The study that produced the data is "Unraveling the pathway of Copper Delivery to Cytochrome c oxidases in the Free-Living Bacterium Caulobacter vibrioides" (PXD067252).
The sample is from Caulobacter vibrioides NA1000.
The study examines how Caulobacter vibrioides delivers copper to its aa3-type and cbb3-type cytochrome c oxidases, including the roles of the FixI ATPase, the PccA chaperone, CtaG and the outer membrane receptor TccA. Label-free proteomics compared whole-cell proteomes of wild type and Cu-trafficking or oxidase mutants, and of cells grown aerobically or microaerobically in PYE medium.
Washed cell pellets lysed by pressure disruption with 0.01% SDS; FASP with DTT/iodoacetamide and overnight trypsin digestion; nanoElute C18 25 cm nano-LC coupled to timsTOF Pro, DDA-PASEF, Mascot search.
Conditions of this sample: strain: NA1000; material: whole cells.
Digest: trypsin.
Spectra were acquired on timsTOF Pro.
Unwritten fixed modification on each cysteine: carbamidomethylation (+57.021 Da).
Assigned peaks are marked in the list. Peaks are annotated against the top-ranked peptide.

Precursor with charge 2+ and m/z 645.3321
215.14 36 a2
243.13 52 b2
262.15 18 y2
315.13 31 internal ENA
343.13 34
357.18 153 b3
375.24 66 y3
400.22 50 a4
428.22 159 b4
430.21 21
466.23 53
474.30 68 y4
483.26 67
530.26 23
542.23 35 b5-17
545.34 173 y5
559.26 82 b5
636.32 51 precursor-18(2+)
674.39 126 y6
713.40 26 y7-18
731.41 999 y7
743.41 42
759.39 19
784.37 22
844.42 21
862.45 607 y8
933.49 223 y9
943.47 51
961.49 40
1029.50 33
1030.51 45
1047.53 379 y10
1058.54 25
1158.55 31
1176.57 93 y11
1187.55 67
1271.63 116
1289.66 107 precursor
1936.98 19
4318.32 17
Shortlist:
* LENAMGEAVISR | 99%
Modified residues: none; Error: +4.0 ppm; Intensity explained: 83%; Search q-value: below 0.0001; From protein: 30S ribosomal protein S1 (CCNA_03702, A0A0H3CCW5); Species: Caulobacter vibrioides; Residues whose order the peaks leave open: S11-R12